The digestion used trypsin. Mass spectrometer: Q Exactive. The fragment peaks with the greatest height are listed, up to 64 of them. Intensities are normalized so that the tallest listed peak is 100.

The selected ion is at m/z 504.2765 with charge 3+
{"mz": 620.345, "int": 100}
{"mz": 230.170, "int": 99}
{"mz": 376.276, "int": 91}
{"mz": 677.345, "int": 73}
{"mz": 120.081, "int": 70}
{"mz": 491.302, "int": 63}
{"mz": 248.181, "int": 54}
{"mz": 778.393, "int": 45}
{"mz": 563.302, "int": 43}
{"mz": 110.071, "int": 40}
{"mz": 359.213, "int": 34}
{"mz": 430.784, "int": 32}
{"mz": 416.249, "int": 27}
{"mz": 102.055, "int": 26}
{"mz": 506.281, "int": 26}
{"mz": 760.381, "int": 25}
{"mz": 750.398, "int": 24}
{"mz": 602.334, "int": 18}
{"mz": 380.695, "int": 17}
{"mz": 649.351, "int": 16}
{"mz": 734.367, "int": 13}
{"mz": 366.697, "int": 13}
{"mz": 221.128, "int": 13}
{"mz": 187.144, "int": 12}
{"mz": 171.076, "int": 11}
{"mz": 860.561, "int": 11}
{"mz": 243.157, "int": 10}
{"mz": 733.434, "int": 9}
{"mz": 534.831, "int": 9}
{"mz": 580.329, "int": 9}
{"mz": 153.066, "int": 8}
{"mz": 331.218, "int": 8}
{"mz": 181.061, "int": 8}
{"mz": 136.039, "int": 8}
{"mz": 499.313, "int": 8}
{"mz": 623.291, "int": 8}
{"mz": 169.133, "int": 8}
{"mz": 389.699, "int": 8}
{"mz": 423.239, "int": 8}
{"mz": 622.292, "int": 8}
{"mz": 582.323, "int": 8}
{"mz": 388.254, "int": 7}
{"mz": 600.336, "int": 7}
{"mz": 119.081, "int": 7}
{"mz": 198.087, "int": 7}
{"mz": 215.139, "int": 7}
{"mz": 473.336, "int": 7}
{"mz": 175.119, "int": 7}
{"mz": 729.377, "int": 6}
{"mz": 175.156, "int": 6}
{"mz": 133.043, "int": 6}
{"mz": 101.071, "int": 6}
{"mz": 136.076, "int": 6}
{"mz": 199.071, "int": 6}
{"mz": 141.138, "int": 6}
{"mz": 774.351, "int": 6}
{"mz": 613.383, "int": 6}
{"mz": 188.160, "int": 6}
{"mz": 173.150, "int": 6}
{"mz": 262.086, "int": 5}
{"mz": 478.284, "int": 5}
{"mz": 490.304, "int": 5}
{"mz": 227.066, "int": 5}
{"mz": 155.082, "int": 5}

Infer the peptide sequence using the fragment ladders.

The precursor has m/z 504.2765 and charge 3+, which gives a neutral mass of 1509.808 Da.

y series, C-terminal end first, starting from the mass of water plus a proton (19.018):
y1 376.276: +357.258 = K(+229.16)
y2 491.302: +115.026 = D
y3 620.345: +129.043 = E
y4 733.434: +113.089 = L/I
What remains between the final y ion and the whole peptide (MH+)? 777.38 = residues not identified by this step

b-ion ladder, read starting at the N-terminus, from a single proton (1.007):
b1 359.213: +358.206 = E with the terminal +229.16
b2 506.281: +147.068 = F
b3 563.302: +57.021 = G
b4 677.345: +114.043 = N
b5 778.393: +101.048 = T

Peptide match [TMT6plex]-EFGNTLEDK[TMT6plex]; calc. mass 1509.808 Da. The masses do not tell L from I, so that choice is not read from the ladders.

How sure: secure, 99%
Matched peaks:
E immonium 102.055
F immonium 120.081
int TL-CO 187.144
int TL 215.139
intact tag 230.170
a1+ 331.218
b1+ 359.213
y1+ 376.276
a2+ 478.284
y2+ 491.302
b2+ 506.281
b3+ 563.302
y3-H2O+ 602.334
y3+ 620.345
a4+ 649.351
b4+ 677.345
y4+ 733.434
a5+ 750.398
b5-H2O+ 760.381
b5+ 778.393